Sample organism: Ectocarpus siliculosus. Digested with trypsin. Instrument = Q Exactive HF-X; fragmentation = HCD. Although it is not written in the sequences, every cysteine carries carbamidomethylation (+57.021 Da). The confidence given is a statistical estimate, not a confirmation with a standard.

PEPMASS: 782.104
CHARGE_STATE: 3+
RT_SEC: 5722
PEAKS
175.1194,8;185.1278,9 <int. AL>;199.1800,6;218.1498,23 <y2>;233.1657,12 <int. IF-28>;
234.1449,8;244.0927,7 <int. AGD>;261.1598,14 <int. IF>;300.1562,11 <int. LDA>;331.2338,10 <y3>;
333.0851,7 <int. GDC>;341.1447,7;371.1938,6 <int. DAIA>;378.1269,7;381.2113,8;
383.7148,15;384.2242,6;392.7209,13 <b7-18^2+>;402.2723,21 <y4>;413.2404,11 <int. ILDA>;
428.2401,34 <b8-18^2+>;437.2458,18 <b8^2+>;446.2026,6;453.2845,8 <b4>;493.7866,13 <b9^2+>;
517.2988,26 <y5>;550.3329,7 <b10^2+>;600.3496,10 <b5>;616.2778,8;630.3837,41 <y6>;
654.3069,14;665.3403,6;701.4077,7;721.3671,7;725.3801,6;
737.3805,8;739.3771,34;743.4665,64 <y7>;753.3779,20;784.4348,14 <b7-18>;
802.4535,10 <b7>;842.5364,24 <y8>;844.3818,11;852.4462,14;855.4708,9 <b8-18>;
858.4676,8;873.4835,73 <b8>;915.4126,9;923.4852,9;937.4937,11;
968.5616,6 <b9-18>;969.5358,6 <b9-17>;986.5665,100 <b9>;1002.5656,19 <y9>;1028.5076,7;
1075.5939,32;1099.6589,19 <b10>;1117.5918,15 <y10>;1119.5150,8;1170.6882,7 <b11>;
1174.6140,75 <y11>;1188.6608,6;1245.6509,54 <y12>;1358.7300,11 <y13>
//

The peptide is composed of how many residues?
It has 22 residues.

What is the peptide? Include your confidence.
KNPIFTTALIAGDCVILDAIAK
Estimated probability: 99%
Probably mixed in: VPQEEAVVAFDDAVVNQELPTLVYFHAK, charge 4, m/z 782.91; its peaks: 654.31 -> b6, 665.34 -> y5, 753.38 -> b7, 852.45 -> b8, 923.49 -> b9, 1075.59 -> y9